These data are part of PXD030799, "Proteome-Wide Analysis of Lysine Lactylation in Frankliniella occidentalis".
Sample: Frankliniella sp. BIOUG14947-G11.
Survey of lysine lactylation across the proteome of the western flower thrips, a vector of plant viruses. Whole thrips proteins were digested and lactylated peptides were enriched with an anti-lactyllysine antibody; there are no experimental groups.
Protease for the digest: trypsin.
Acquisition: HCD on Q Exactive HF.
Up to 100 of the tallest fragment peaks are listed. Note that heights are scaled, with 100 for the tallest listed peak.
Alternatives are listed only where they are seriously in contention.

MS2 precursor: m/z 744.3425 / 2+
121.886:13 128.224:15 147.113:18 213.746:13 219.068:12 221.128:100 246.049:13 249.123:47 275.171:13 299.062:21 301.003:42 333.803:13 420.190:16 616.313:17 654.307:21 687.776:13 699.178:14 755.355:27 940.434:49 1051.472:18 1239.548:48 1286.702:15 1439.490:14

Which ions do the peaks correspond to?
147.113 → y1+
221.128 → a2+
249.123 → b2+
275.171 → y2+
420.190 → b4+
654.307 → y5+
755.355 → y6+
940.434 → y8+
1051.472 → y9-NH3+
1239.548 → y11+

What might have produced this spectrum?
TFGNQGQTSYEQK
Estimated confidence: 99%

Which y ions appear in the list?
y1, y2, y5, y6, y8 and y11.

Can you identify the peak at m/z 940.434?
The ion at m/z 940.434 is y8+, corresponding to the last 8 residues (GQTSYEQK), charge 1+.